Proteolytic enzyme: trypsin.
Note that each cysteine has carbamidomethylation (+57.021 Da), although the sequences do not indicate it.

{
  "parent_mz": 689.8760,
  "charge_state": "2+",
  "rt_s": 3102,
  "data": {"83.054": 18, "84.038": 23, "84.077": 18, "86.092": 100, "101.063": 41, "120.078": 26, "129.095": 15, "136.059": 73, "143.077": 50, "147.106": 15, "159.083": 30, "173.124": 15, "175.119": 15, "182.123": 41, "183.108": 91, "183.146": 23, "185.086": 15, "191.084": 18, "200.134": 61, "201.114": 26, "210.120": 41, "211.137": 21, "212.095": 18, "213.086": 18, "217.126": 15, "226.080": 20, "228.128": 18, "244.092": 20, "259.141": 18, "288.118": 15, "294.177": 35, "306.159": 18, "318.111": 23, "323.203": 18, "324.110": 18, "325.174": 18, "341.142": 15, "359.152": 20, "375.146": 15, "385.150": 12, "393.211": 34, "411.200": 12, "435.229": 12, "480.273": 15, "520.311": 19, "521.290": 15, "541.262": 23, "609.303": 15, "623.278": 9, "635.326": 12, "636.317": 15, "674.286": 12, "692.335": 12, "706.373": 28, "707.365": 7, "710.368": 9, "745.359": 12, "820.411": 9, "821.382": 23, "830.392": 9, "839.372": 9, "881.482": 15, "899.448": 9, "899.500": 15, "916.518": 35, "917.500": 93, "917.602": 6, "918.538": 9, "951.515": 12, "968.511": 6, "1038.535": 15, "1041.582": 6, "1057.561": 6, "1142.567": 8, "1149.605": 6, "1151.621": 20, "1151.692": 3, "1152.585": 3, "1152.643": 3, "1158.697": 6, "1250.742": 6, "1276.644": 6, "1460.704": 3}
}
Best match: QVISIQTEWFK
Chance of being right: 0.99
Calculated monoisotopic mass: 1377.7293 Da | Mass error: +5.9 ppm | Bond coverage: 7 of 10 | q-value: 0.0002 | Precursor neutral mass: 1377.737 Da | Order not shown by the fragments: Q1-V2, I5-Q6, F10-K11
Fragment matches:
200.134 a2
210.120 b2-H2O
294.177 y2
120.078 F immonium
821.382 y6-NH3
1151.621 y9
228.128 b2
323.203 b3-H2O
899.500 b8
480.273 y3
609.303 y4
881.482 b8-H2O
1038.535 y8
692.335 y5-H2O
411.200 y6-NH3²⁺
951.515 y7
820.411 y6-H2O
710.368 y5
1152.643 y9+i